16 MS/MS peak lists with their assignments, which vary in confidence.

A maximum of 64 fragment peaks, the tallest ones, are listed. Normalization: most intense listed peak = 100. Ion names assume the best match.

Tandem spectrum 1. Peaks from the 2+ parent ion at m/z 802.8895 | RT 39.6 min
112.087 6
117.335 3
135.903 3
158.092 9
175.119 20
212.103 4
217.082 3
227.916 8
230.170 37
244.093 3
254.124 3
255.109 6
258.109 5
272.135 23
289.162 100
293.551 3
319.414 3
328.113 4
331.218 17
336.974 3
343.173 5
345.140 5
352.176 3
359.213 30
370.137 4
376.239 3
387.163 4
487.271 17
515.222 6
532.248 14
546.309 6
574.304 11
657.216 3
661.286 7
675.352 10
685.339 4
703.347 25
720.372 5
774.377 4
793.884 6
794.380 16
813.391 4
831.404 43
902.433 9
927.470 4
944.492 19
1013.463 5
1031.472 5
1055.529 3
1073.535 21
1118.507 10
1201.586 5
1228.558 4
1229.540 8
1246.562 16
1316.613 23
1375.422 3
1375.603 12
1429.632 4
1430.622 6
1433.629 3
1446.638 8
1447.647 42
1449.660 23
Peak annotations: {"175.12": "y1+ +R", "289.16": "y2+ +N", "532.25": "y4+ +QD", "661.29": "y5+ +E", "774.38": "y6+ +L", "902.43": "y7+ +Q", "1031.47": "y8+ +E", "1118.51": "y9+ +S", "1246.56": "y10+ +Q", "359.21": "b1+ +(+229.16)-E", "487.27": "b2+ +Q", "574.30": "b3+ +S", "703.35": "b4+ +E", "831.40": "b5+ +Q", "944.49": "b6+ +L", "1073.54": "b7+ +E", "1201.59": "b8+ +Q", "1316.61": "b9+ +D", "158.09": "y1-NH3+", "272.14": "y2-NH3+", "387.16": "y3-NH3+", "515.22": "y4-NH3+", "1013.46": "y8-H2O+", "1228.56": "y10-H2O+", "1229.54": "y10-NH3+", "685.34": "b4-H2O+", "813.39": "b5-H2O+", "927.47": "b6-NH3+", "1055.53": "b7-H2O+", "331.22": "a1+", "546.31": "a3+", "675.35": "a4+", "793.88": "p-H2O++", "794.38": "p-NH3++", "217.08": "SE internal", "244.09": "QD internal", "258.11": "EQ internal", "345.14": "QSE internal", "112.09": "imm(R-NH3)", "230.17": "tag ion"}
Possible identities: {"(+229.16)-EQSEQLEQDNR": 0.99}
Calculated mass: 1603.7641 Da
Precursor mass error: +0.2 ppm
Explained intensity: 78%
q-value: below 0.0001
Source protein: Histone-lysine N-methyltransferase, H3 lysine-79 specific (DOT1L, Q8TEK3)
Protein positions: 580-590

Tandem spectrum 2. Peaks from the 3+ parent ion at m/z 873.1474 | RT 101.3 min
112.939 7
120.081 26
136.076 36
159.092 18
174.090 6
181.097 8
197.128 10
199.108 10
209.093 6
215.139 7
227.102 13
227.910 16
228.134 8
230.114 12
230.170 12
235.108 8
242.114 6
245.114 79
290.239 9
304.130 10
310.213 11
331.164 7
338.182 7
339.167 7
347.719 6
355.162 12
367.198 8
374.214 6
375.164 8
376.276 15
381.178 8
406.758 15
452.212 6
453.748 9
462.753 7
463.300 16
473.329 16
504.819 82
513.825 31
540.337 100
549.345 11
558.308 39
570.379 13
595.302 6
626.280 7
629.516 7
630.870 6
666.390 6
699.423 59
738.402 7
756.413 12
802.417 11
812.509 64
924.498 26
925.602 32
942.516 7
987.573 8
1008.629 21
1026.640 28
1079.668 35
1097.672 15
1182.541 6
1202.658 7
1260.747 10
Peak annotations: {"245.11": "y2+ +PE", "570.38": "b3+ +(+229.16)-QIV", "699.42": "b4+ +E", "812.51": "b5+ +I", "925.60": "b6+ +L", "1026.64": "b7+ +T", "1097.67": "b8+ +A", "1260.75": "b9+ +Y", "227.10": "y2-H2O+", "355.16": "y3-H2O+", "1008.63": "b7-H2O+", "1079.67": "b8-H2O+", "228.13": "AVG internal", "230.11": "ASA internal", "331.16": "TTQ internal", "136.08": "imm(Y)", "230.17": "tag ion"}
Possible identities: {"(+229.16)-QIVEILTAYASAVGIGTTQVQPE": 0.90}
Calculated mass: 2616.4213 Da
Precursor mass error: -0.4 ppm
Explained intensity: 40%
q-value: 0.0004
Source protein: MICOS complex subunit MIC60 (IMMT, Q16891)
Protein positions: 736-758

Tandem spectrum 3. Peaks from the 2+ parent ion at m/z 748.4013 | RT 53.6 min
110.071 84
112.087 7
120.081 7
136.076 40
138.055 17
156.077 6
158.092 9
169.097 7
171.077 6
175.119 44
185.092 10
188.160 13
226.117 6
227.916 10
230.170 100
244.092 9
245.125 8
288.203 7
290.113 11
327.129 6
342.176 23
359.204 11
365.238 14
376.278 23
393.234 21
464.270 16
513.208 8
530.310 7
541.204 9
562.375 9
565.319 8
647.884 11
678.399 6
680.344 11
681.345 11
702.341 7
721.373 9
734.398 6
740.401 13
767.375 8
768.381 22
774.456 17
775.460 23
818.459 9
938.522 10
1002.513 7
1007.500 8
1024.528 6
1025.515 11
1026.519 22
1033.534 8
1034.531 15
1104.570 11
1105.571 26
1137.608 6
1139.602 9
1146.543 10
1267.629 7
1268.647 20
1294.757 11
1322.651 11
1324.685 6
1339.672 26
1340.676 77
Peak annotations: {"175.12": "y1+ +R", "359.20": "y3+ +PS", "393.23": "b1+ +(+229.16)-Y", "464.27": "b2+ +A", "680.34": "b4+ +SE", "767.38": "b5+ +S", "1137.61": "b9+", "158.09": "y1-NH3+", "245.13": "y2-NH3+", "342.18": "y3-NH3+", "365.24": "a1+", "112.09": "imm(R-NH3)", "136.08": "imm(Y)", "230.17": "tag ion"}
Possible identities: {"(+229.16)-YASESISGIPSR": 0.99}
Calculated mass: 1494.7881 Da
Precursor mass error: -0.0 ppm
Explained intensity: 31%
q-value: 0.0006

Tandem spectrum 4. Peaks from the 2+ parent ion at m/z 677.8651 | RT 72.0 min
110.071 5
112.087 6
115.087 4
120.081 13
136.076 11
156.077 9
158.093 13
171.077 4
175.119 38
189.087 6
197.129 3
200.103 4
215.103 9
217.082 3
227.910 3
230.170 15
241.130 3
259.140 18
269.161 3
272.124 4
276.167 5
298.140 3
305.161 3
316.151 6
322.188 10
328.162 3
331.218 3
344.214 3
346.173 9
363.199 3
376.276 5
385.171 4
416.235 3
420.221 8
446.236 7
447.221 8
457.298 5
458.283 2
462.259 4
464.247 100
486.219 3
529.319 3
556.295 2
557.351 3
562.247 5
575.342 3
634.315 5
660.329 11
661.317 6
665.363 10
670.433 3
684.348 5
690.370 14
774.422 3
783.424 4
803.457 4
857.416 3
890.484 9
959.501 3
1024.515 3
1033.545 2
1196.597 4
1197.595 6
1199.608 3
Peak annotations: {"175.12": "y1+ +R", "322.19": "y2+ +F", "665.36": "y5+ +LTE", "1024.52": "y8+ +MID", "331.22": "b1+ +(+229.16)-T", "462.26": "b2+ +M", "575.34": "b3+ +I", "690.37": "b4+ +D", "803.46": "b5+ +L", "1033.55": "b7+ +TE", "158.09": "y1-NH3+", "305.16": "y2-NH3+", "112.09": "imm(R-NH3)", "120.08": "imm(F)", "230.17": "tag ion"}
Possible identities: {"(+229.16)-TMIDLTEFR": 0.99}
Calculated mass: 1353.7165 Da
Precursor mass error: -0.6 ppm
Explained intensity: 29%
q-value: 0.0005
Source protein: Centrosomal protein of 290 kDa (CEP290, O15078)
Protein positions: 513-521

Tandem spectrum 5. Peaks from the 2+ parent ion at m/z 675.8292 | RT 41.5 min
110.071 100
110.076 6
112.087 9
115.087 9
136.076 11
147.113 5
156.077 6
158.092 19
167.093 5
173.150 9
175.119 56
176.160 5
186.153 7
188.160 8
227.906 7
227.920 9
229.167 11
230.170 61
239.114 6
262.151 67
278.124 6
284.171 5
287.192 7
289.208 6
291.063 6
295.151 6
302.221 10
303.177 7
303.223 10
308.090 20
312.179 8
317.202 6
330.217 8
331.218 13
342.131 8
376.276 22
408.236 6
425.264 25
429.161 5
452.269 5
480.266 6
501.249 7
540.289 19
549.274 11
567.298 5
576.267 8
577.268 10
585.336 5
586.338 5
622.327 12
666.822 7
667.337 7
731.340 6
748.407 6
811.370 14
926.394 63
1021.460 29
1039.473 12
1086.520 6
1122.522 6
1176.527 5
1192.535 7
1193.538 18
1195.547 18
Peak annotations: {"175.12": "y1+ +R", "312.18": "y2+ +H", "425.26": "y3+ +I", "540.29": "y4+ +D", "317.20": "b1+ +(+229.16)-S", "480.27": "b2+ +Y", "567.30": "b3+ +S", "811.37": "b5+ +ED", "926.39": "b6+ +D", "1039.47": "b7+ +I", "1176.53": "b8+ +H", "158.09": "y1-NH3+", "295.15": "y2-NH3+", "408.24": "y3-NH3+", "1021.46": "b7-H2O+", "289.21": "a1+", "452.27": "a2+", "666.82": "p-H2O++", "110.07": "imm(H)", "112.09": "imm(R-NH3)", "136.08": "imm(Y)", "230.17": "tag ion"}
Possible identities: {"(+229.16)-SYSEDDIHR": 0.99}
Calculated mass: 1349.6414 Da
Precursor mass error: +1.8 ppm
Explained intensity: 53%
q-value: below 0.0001

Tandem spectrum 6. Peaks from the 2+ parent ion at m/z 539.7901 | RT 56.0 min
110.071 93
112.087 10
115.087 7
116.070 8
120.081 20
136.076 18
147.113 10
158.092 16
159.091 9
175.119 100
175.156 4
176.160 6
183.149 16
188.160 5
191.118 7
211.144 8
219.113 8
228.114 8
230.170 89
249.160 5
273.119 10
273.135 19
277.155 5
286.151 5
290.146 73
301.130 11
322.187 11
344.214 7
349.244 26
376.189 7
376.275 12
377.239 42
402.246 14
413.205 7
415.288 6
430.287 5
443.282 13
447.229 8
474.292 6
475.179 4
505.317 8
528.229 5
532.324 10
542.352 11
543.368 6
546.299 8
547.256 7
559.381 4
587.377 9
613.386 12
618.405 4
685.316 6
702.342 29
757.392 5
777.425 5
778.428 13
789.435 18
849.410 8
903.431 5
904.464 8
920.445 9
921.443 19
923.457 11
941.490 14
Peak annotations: {"175.12": "y1+ +R", "290.15": "y2+ +D", "702.34": "y6+", "377.24": "b1+ +(+229.16)-F", "474.29": "b2+ +P", "587.38": "b3+ +I", "789.44": "b5+ +SD", "904.46": "b6+ +D", "158.09": "y1-NH3+", "273.12": "y2-NH3+", "475.18": "y4-NH3+", "685.32": "y6-NH3+", "349.24": "a1+", "559.38": "a3+", "413.21": "PISD internal", "528.23": "PISDD internal", "112.09": "imm(R-NH3)", "120.08": "imm(F)", "230.17": "tag ion"}
Possible identities: {"(+229.16)-FPISDDR": 0.98}
Calculated mass: 1077.5658 Da
Precursor mass error: -0.1 ppm
Explained intensity: 50%
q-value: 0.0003
Source protein: Kinesin-like protein KIF20B (KIF20B, Q96Q89)
Protein positions: 1682-1688

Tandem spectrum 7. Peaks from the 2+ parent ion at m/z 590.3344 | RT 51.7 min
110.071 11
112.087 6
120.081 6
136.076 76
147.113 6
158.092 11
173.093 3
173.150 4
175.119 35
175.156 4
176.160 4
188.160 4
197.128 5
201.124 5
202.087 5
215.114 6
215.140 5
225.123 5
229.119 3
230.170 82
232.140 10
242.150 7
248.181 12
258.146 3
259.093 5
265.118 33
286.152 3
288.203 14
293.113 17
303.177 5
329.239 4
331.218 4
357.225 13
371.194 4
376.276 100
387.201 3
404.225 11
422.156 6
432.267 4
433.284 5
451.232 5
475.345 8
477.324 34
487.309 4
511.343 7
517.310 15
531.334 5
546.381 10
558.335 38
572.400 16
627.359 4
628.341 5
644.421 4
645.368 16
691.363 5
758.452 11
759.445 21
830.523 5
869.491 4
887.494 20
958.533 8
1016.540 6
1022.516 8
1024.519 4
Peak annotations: {"175.12": "y1+ +R", "331.22": "b1+ +(+229.16)-T", "432.27": "b2+ +T", "531.33": "b3+ +V", "644.42": "b4+ +L", "759.45": "b5+ +D", "158.09": "y1-NH3+", "357.23": "y3-CH4SO+", "558.34": "p-CH4SO++", "112.09": "imm(R-NH3)", "230.17": "tag ion"}
Possible identities: {"(+229.16)-TTVLDVM(+15.99)R": 0.90}
Calculated mass: 1178.6532 Da
Precursor mass error: +0.9 ppm
Explained intensity: 28%
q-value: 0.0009

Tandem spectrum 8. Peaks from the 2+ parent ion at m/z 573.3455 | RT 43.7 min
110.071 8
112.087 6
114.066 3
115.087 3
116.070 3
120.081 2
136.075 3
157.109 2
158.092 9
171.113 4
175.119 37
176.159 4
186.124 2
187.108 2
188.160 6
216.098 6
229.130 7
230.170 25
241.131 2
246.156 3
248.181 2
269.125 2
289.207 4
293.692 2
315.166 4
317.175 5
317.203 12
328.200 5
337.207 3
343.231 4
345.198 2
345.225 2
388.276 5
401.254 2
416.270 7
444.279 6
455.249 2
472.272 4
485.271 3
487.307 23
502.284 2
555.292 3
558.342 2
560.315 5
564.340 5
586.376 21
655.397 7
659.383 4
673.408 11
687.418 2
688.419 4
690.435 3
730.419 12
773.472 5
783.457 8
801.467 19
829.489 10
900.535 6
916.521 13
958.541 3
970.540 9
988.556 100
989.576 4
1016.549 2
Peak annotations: {"175.12": "y1+ +R", "345.23": "y3+ +LG", "586.38": "y5+ +LQ", "293.69": "y5++", "337.21": "y6++ +S", "560.32": "b4+", "673.41": "b5+ +L", "801.47": "b6+ +Q", "157.11": "y1-H2O+", "158.09": "y1-NH3+", "328.20": "y3-NH3+", "655.40": "b5-H2O+", "783.46": "b6-H2O+", "773.47": "a6+", "564.34": "p-H2O++", "112.09": "imm(R-NH3)", "230.17": "tag ion"}
Possible identities: {"(+229.16)-GVSSLQLGR": 0.65, "(+229.16)-GITTQVAAR": 0.10}
The fragments do not clearly separate these candidates.

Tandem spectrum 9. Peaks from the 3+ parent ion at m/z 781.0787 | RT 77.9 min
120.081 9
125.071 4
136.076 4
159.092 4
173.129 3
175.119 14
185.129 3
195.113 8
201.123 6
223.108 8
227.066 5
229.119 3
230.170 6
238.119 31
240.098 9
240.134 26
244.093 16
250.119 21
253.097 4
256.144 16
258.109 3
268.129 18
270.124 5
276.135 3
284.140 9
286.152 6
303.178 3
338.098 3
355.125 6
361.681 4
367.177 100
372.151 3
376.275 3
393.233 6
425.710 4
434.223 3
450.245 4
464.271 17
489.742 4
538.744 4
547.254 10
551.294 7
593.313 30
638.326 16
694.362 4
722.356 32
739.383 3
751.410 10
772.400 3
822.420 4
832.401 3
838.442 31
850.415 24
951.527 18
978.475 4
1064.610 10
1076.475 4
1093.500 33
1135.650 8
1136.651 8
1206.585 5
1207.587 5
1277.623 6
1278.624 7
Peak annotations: {"175.12": "y1+ +R", "303.18": "y2+ +Q", "450.25": "y3+ +F", "551.29": "y4+ +T", "638.33": "y5+ +S", "751.41": "y6+ +I", "838.44": "y7+ +S", "951.53": "y8+ +L", "1064.61": "y9+ +L", "1135.65": "y10+ +A", "393.23": "b1+ +(+229.16)-Y", "464.27": "b2+ +A", "593.31": "b3+ +E", "722.36": "b4+ +E", "850.42": "b5+ +Q", "978.48": "b6+ +Q", "1093.50": "b7+ +D", "1206.59": "b8+ +L", "1277.62": "b9+ +A", "286.15": "y2-NH3+", "832.40": "b5-H2O+", "1076.48": "b7-NH3+", "694.36": "a4+", "822.42": "a5+", "173.13": "LS-CO internal", "185.13": "LA internal", "201.12": "LS internal", "229.12": "DL internal", "240.10": "EQ-H2O internal", "244.09": "QD internal", "258.11": "EQ internal", "276.14": "FQ internal", "372.15": "QQD internal", "120.08": "imm(F)", "136.08": "imm(Y)", "230.17": "tag ion", "1136.65": "y10+ 13C", "1207.59": "b8+ 13C", "1278.62": "b9+ 13C"}
Possible identities: {"(+229.16)-YAEEQQDLALLSISTFQR": 0.99}
Calculated mass: 2340.2164 Da
Precursor mass error: -0.9 ppm
Explained intensity: 56%
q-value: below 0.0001

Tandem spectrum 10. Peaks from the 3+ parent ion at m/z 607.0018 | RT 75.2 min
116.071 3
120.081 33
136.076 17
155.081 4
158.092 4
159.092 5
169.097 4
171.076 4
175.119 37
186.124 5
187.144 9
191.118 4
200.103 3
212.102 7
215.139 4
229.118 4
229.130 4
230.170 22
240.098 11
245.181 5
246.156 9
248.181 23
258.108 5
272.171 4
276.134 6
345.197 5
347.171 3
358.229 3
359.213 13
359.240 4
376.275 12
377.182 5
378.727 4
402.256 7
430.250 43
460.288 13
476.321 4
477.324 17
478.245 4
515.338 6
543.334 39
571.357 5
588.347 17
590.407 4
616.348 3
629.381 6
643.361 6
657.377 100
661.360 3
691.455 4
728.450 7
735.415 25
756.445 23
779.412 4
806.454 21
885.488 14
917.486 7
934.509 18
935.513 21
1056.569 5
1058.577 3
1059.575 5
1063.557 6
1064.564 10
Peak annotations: {"175.12": "y1+ +R", "246.16": "y2+ +A", "359.24": "y3+ +I", "460.29": "y4+ +T", "588.35": "y5+ +Q", "735.42": "y6+ +F", "806.45": "y7+ +A", "934.51": "y8+ +Q", "1063.56": "y9+ +E", "359.21": "b1+ +(+229.16)-E", "430.25": "b2+ +A", "543.33": "b3+ +I", "657.38": "b4+ +N", "756.45": "b5+ +V", "885.49": "b6+ +E", "158.09": "y1-NH3+", "229.13": "y2-NH3+", "917.49": "y8-NH3+", "402.26": "a2+", "515.34": "a3+", "629.38": "a4+", "728.45": "a5+", "187.14": "TI-CO internal", "200.10": "QA internal", "215.14": "TI internal", "229.12": "VE internal", "240.10": "EQ-H2O internal", "258.11": "EQ internal", "276.13": "FQ internal", "347.17": "QAF internal", "377.18": "FQT internal", "120.08": "imm(F)", "230.17": "tag ion", "935.51": "y8+ 13C"}
Possible identities: {"(+229.16)-EAINVEQAFQTIAR": 0.99}
Calculated mass: 1817.9839 Da
Precursor mass error: -0.2 ppm
Explained intensity: 75%
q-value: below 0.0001
Source protein: Ras-related protein Rab-7a (RAB7A, P51149)
Protein positions: 158-171

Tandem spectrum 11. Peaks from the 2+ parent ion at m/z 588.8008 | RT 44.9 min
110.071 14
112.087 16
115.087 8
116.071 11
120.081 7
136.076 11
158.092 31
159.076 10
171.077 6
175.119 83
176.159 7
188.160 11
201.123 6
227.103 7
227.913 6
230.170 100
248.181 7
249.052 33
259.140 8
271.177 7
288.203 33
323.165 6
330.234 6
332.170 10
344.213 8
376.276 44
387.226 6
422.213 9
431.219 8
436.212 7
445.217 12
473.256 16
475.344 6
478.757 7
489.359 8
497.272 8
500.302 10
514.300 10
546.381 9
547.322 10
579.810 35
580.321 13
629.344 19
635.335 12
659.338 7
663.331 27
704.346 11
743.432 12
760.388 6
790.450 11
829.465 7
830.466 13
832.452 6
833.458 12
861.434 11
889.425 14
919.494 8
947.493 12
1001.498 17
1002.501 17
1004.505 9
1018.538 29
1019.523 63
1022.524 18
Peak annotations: {"175.12": "y1+ +R", "704.35": "y5+", "473.26": "b2+ +(+229.16)-QD", "659.34": "b3+ +W", "760.39": "b4+ +T", "1002.50": "b6+ +NQ", "158.09": "y1-NH3+", "330.23": "a1+", "112.09": "imm(R-NH3)", "230.17": "tag ion"}
Possible identities: {"(+229.16)-QDWTNQR": 0.95}
Calculated mass: 1175.5886 Da
Precursor mass error: -1.3 ppm
Explained intensity: 29%
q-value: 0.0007
Source protein: ER membrane protein complex subunit 9 (EMC9, Q9Y3B6)
Protein positions: 184-190

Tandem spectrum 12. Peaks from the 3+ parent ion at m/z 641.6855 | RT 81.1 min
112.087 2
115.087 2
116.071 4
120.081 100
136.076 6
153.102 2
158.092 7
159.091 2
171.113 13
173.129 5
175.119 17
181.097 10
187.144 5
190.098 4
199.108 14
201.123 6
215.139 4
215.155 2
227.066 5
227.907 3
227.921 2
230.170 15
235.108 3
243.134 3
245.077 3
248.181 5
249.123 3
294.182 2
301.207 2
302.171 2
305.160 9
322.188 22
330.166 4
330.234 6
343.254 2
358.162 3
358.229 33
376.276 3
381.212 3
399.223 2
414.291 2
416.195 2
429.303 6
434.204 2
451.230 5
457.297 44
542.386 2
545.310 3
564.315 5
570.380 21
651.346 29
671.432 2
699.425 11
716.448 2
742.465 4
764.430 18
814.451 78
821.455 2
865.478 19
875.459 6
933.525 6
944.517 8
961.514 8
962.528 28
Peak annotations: {"175.12": "y1+ +R", "322.19": "y2+ +F", "451.23": "y3+ +E", "564.32": "y4+ +L", "651.35": "y5+ +S", "764.43": "y6+ +I", "865.48": "y7+ +T", "962.53": "y8+ +P", "358.23": "b1+ +(+229.16)-Q", "457.30": "b2+ +V", "570.38": "b3+ +L", "699.43": "b4+ +E", "814.45": "b5+ +D", "961.51": "b6+ +F", "158.09": "y1-NH3+", "305.16": "y2-NH3+", "434.20": "y3-NH3+", "944.52": "y8-H2O+", "330.23": "a1+", "429.30": "a2+", "542.39": "a3+", "671.43": "a4+", "933.53": "a6+", "171.11": "PT-CO internal", "173.13": "IS-CO internal", "181.10": "PT-H2O internal", "187.14": "TI-CO internal", "199.11": "PT internal", "201.12": "IS internal", "215.14": "TI internal", "227.07": "ED-H2O internal", "243.13": "LE internal", "245.08": "ED internal", "302.17": "TIS internal", "330.17": "SLE internal", "358.16": "LED internal", "399.22": "PTIS internal", "112.09": "imm(R-NH3)", "120.08": "imm(F)", "230.17": "tag ion"}
Possible identities: {"(+229.16)-QVLEDFPTISLEFR": 0.99}
Calculated mass: 1922.0352 Da
Precursor mass error: -0.3 ppm
Explained intensity: 89%
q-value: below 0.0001
Source protein: Squalene synthase (FDFT1, P37268)
Protein positions: 120-133

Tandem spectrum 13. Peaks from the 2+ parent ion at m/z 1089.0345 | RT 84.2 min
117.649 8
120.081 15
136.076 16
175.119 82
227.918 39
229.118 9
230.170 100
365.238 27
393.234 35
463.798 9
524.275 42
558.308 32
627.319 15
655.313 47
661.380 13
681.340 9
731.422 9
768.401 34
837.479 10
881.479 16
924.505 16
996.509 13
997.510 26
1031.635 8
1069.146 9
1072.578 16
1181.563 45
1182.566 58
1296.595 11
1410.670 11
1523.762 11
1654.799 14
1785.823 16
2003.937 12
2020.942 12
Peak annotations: {"175.12": "y1+ +R", "681.34": "y5+", "1181.56": "y10+", "1296.60": "y11+ +D", "393.23": "b1+ +(+229.16)-Y", "524.28": "b2+ +M", "655.31": "b3+ +M", "768.40": "b4+ +L", "881.48": "b5+ +I", "996.51": "b6+ +D", "365.24": "a1+", "627.32": "a3+", "229.12": "ID internal", "120.08": "imm(F)", "136.08": "imm(Y)", "230.17": "tag ion", "1182.57": "y10+ 13C"}
Possible identities: {"(+229.16)-YMMLIDGTNEVFMIDR": 0.99}
Calculated mass: 2176.0570 Da
Precursor mass error: -1.2 ppm
Explained intensity: 68%
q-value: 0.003
Source protein: mRNA-capping enzyme (RNGTT, O60942)
Protein positions: 300-315

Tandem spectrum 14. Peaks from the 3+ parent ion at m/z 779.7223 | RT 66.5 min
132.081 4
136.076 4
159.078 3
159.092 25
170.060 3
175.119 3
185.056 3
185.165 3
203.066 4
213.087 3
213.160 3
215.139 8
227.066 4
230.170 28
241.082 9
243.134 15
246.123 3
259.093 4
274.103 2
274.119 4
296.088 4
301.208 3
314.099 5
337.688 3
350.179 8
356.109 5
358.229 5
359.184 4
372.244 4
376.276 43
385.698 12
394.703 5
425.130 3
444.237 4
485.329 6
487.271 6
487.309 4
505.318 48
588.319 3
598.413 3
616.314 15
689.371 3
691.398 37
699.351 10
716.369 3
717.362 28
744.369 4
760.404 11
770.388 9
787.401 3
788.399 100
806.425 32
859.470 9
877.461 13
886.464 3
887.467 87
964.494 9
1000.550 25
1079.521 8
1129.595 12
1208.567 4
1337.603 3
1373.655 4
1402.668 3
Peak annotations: {"376.28": "y1+ +K(+229.16)", "505.32": "y2+ +E", "691.40": "y3+ +W", "806.43": "y4+ +D", "877.46": "y5+ +A", "964.49": "y6+ +S", "1079.52": "y7+ +D", "1208.57": "y8+ +E", "1337.60": "y9+ +E", "358.23": "b1+ +(+229.16)-Q", "487.27": "b2+ +E", "616.31": "b3+ +E", "717.36": "b4+ +T", "788.40": "b5+ +A", "887.47": "b6+ +V", "1000.55": "b7+ +L", "1129.60": "b8+ +E", "1373.66": "b10+ +ED", "487.31": "y2-H2O+", "337.69": "y3-NH3++", "699.35": "b4-H2O+", "770.39": "b5-H2O+", "588.32": "a3+", "689.37": "a4+", "760.40": "a5+", "859.47": "a6+", "159.08": "SA internal", "185.06": "DS-H2O internal", "185.17": "VL-CO internal", "203.07": "DS internal", "213.16": "VL internal", "215.14": "LE-CO internal", "241.08": "EE-H2O internal", "243.13": "LE internal", "259.09": "EE internal", "274.10": "DSA internal", "159.09": "imm(W)", "230.17": "tag ion"}
Possible identities: {"(+229.16)-QEETAVLEEDSADWEK(+229.16)": 0.99}
Calculated mass: 2336.1425 Da
Precursor mass error: +1.1 ppm
Explained intensity: 85%
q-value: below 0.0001
Source protein: Synapse-associated protein 1 (SYAP1, Q96A49)
Protein positions: 303-318

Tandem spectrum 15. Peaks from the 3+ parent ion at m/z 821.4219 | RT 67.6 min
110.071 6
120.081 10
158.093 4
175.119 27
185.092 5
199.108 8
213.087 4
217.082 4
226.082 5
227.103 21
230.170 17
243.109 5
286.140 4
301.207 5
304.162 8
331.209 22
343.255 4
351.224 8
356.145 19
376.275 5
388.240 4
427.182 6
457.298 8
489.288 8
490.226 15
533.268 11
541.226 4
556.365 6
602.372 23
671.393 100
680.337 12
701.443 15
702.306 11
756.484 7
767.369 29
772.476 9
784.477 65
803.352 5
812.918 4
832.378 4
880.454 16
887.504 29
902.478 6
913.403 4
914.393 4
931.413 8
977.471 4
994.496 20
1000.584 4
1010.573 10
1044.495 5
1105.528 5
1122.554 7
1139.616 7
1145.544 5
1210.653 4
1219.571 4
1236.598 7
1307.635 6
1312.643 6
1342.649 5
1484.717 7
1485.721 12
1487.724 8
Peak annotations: {"175.12": "y1+ +R", "304.16": "y2+ +E", "490.23": "y4+ +GE", "702.31": "y6+ +PD", "803.35": "y7+ +T", "931.41": "y8+ +Q", "1044.50": "y9+ +I", "1145.54": "y10+ +T", "388.24": "b2+ +(+229.16)-SA", "489.29": "b3+ +T", "602.37": "b4+ +I", "701.44": "b5+ +V", "772.48": "b6+ +A", "887.50": "b7+ +D", "1000.58": "b8+ +L", "158.09": "y1-NH3+", "913.40": "y8-H2O+", "914.39": "y8-NH3+", "286.14": "VAD internal", "230.17": "tag ion"}
Possible identities: {"(+229.16)-SATIVADLSETTIQTPDGEER": 0.99}
Calculated mass: 2461.2387 Da
Precursor mass error: +2.1 ppm
Explained intensity: 29%
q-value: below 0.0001
Source protein: Aladin (AAAS, Q9NRG9)
Protein positions: 374-394

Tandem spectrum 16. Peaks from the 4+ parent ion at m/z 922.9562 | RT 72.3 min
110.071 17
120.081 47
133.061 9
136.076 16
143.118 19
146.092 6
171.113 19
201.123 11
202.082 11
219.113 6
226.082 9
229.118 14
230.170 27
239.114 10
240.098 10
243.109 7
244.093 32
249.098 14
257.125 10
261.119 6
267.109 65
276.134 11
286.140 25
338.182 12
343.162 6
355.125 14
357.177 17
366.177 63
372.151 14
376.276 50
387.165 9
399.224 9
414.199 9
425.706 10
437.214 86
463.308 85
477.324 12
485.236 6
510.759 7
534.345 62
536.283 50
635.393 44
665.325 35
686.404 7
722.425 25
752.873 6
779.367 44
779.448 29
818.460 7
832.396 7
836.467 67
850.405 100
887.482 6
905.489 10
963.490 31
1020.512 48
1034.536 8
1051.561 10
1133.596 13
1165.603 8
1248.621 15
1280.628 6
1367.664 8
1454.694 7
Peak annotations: {"376.28": "y1+ +K(+229.16)", "463.31": "y2+ +S", "534.35": "y3+ +A", "635.39": "y4+ +T", "722.43": "y5+ +S", "779.45": "y6+ +G", "836.47": "y7+ +G", "1051.56": "y9+ +QS", "1165.60": "y10+ +N", "1280.63": "y11+ +D", "1367.66": "y12+ +S", "1454.69": "y13+ +S", "267.11": "b2+ +(+42.01)-SH", "366.18": "b3+ +V", "437.21": "b4+ +A", "219.11": "b4++", "536.28": "b5+ +V", "665.33": "b6+ +E", "779.37": "b7+ +N", "850.41": "b8+ +A", "425.71": "b8++", "963.49": "b9+ +L", "1020.51": "b10+ +G", "510.76": "b10++", "1133.60": "b11+ +L", "1248.62": "b12+ +D", "752.87": "b14++ +QQ", "818.46": "y7-H2O+", "905.49": "y8-H2O+", "1034.54": "y9-NH3+", "249.10": "b2-H2O+", "832.40": "b8-H2O+", "239.11": "a2+", "338.18": "a3+", "143.12": "VA-CO internal", "171.11": "VA internal", "201.12": "VE-CO internal", "202.08": "NS internal", "226.08": "EN-H2O internal", "229.12": "VE internal", "243.11": "NQ internal", "244.09": "EN internal", "257.13": "QQ internal", "276.13": "QF internal", "286.14": "GLD internal", "343.16": "VEN internal", "357.18": "LDQ internal", "372.15": "DQQ internal", "387.17": "NQSG internal", "399.22": "VAVE internal", "414.20": "AVEN internal", "485.24": "LDQQ internal", "110.07": "imm(H)", "120.08": "imm(F)", "230.17": "tag ion"}
Possible identities: {"(+42.01)-SHVAVENALGLDQQFAGLDLNSSDNQSGGSTASK(+229.16)": 0.99}
Calculated mass: 3687.7815 Da
Precursor mass error: +3.8 ppm
Explained intensity: 94%
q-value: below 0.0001
Source protein: ATP-dependent RNA helicase DDX3X (DDX3X, O00571)
Protein positions: 2-35

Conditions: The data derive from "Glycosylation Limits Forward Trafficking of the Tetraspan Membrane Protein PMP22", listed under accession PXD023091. Sample organism: Homo sapiens. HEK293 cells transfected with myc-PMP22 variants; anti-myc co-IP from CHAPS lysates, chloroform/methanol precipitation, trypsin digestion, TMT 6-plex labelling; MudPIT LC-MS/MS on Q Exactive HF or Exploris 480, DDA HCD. For digestion, trypsin was used. The fragmentation method was HCD.